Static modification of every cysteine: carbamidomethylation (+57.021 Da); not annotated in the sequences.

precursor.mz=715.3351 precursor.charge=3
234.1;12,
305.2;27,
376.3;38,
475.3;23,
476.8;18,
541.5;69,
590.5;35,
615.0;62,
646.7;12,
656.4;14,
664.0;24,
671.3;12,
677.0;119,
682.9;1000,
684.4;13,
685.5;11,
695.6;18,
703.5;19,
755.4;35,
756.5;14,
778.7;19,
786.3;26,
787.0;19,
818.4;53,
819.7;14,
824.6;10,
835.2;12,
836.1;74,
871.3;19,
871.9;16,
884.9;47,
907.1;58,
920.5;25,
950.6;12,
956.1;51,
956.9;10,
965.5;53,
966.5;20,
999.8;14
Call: IRGVDDVS[Phospho]QEFDDLVAASK, 99%
Mods: phosphorylation on S8; Chemical formula: C88H143N24O36P; Theoretical neutral mass: 2142.9834 Da; Mass error: +0.0 ppm; Intensity explained: 78%; Bonds covered: 7 of 18; Protein: Sugar transport protein 1 (STP1, P23586); Order not fixed by the main ion series: I1-V7, S8-E10, D12-L14, S18-K19
Interpreted peaks: 305.2 (y3), 376.3 (y4), 475.3 (y5), 590.5 (b10^2), 615.0 (b11-H3PO4^2), 664.0 (b11^2), 682.9 (parent-H3PO4^3), 755.4 (b7), 756.5 (b7 iso1), 786.3 (b14-H3PO4^2), 818.4 (y8), 836.1 (b15-H3PO4^2), 884.9 (b15^2), 907.1 (b17-H3PO4^2), 920.5 (b16^2), 956.1 (b17^2), 965.5 (y9), 966.5 (y9 iso1)

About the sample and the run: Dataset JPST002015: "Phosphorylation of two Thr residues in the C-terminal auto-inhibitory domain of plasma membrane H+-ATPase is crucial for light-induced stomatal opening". Organism(s): Arabidopsis thaliana. Sample details: material: guard cell protoplasts; extract: phosphopeptides (HAMMOC enrichment). enzyme=trypsin. Instrument: LTQ Orbitrap. Fragment tolerance: 0.5 m/z.